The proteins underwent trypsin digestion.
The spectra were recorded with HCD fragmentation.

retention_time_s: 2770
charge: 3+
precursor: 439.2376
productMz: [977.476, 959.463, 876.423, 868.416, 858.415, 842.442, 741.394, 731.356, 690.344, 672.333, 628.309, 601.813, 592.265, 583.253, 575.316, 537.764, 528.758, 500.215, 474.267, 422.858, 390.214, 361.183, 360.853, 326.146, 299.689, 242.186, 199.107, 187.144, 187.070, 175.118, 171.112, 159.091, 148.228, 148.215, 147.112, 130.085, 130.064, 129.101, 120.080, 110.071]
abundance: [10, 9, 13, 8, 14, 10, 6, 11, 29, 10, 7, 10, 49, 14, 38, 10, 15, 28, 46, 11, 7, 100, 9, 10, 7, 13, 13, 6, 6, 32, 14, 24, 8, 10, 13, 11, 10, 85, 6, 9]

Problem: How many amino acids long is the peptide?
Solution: Length: 11 residues.

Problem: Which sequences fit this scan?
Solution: LKPTWDTLGER 99%

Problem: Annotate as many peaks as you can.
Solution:
mz,ion
159.09,immonium W
171.11,int LG
175.12,y1
187.07,int GE
199.11,int PT
242.19,b2
361.18,y3
474.27,y4
500.22,int PTWD
528.76,y9-H2O++
537.76,y9++
575.32,y5
601.81,y10++
672.33,y6-H2O
690.34,y6
741.39,b6
842.44,b7
858.42,y7-H2O
876.42,y7
959.46,y8-H2O
977.48,y8

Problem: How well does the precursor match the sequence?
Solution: theoretical_mz=439.2383; error=-1.7 ppm.